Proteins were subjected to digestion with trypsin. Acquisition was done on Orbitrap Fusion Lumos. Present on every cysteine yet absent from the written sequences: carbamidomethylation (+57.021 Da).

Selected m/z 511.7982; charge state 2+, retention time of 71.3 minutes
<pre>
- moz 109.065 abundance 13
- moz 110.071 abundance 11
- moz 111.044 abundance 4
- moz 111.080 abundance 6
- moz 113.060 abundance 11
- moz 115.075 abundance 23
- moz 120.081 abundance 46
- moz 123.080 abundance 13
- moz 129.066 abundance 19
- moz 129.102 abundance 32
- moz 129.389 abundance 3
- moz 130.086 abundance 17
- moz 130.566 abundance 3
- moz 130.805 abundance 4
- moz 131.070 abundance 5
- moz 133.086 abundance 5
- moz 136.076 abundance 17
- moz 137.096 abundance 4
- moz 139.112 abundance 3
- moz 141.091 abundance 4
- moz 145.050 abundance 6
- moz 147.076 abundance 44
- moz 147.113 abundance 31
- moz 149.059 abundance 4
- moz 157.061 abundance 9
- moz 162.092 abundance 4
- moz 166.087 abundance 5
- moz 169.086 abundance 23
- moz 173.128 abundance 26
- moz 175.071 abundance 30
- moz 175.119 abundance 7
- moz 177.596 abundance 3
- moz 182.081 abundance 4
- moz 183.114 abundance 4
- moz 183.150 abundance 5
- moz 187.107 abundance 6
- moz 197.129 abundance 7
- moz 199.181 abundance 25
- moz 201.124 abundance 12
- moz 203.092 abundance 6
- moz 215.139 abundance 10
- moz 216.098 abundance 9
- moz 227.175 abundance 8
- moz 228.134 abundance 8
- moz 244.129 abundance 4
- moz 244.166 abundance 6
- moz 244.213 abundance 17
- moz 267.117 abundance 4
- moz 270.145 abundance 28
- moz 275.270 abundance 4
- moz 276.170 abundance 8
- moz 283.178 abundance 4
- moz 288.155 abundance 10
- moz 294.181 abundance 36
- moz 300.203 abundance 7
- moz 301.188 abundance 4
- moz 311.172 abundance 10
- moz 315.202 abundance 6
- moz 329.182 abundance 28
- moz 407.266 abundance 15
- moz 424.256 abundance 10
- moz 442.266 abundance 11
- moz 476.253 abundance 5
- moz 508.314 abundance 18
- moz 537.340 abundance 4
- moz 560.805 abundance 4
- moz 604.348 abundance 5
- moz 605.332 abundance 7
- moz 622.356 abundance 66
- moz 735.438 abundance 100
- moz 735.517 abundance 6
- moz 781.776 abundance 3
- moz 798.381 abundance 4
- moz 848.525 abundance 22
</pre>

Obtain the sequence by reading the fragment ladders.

With m/z 511.7982 and charge 2+, the precursor has a neutral mass of 1021.582 Da.

Here is the y series, read from the C-terminus and starting from water plus a proton (19.018):
y1 147.113: +128.095 = K
y2 294.181: +147.068 = F
y3 407.266: +113.085 = L/I
y4 508.314: +101.048 = T
y5 622.356: +114.042 = N
y6 735.438: +113.082 = L/I
y7 848.525: +113.087 = L/I
MH+ - last y ion: 174.06 = possibly S + S

b series from the N-terminal end, starting value H+ (1.007):
b2 175.071: +174.064 = possibly S + S
b3 288.155: +113.084 = L/I

Together the steps give [174.064]LLNTLFK, with each open stretch written as its mass. Leu and Ile weigh the same, so both are written L.

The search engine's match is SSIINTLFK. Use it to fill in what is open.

174.064 = SS (calculated 174.064)
Whole peptide: calculated 1021.581 Da, measured 1021.582.

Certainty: near certain, 99%
Fragment ions:
Imm-F 120.08
y1-H2O 129.10
y1-NH3 130.09
a2 147.08
y1 147.11
b2-H2O 157.06
int. SI-CO 173.13
b2 175.07
int. SI-H2O 183.11
int. TL-H2O 197.13
int. II-CO 199.18
int. SI 201.12
int. TL 215.14
int. NT 216.10
int. II 227.18
int. IN 228.13
b3-H2O 270.15
y2-H2O 276.17
b3 288.16
y2 294.18
int. INT-H2O 311.17
int. INT 329.18
y3 407.27
int. IINT 442.27
int. NTLF 476.25
y4 508.31
y5-H2O 604.35
y5-NH3 605.33
y5 622.36
y6 735.44
y7 848.53